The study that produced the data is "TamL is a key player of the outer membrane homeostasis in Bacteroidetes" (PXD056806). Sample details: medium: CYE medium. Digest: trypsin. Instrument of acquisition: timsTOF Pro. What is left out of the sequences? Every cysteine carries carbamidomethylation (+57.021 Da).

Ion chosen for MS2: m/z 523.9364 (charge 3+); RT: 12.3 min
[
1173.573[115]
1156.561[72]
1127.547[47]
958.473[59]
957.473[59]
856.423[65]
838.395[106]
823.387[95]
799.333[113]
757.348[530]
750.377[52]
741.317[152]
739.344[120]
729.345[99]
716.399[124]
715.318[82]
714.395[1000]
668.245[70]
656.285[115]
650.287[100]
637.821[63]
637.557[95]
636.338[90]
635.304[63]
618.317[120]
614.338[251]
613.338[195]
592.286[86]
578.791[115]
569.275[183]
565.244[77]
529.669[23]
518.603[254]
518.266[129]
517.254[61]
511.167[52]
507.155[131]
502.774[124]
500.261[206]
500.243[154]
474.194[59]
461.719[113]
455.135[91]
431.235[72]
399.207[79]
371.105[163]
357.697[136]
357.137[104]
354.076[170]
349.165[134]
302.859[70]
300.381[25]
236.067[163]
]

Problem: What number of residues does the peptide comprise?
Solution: It has 15 residues.

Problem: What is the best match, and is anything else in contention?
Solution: KGNPGDSTVTLTHSR
Chance of being right: 99%
Other possibilities: none in contention

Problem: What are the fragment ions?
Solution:
y3 399.207
y4 500.261
y5 613.338
y6 714.395
y6(2+) 357.697
y11 1173.573
b6 569.275
b8 757.348
b9 856.423
b10 957.473
y11-NH3 1156.561
y11-NH3(2+) 578.791
b8-H2O 739.344
b9-H2O 838.395
precursor-NH3(3+) 518.266
b10+i 958.473

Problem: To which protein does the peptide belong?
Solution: Bifunctional protein FolD (folD, A5FNE3), residues 180 to 194.

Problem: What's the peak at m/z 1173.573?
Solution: For m/z 1173.573, the assignment is y11: the last 11 residues (GDSTVTLTHSR), charge 1+.

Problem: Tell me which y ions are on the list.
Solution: y3, y4, y5, y6 and y11.

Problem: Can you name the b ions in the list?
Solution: b6, b8, b9 and b10.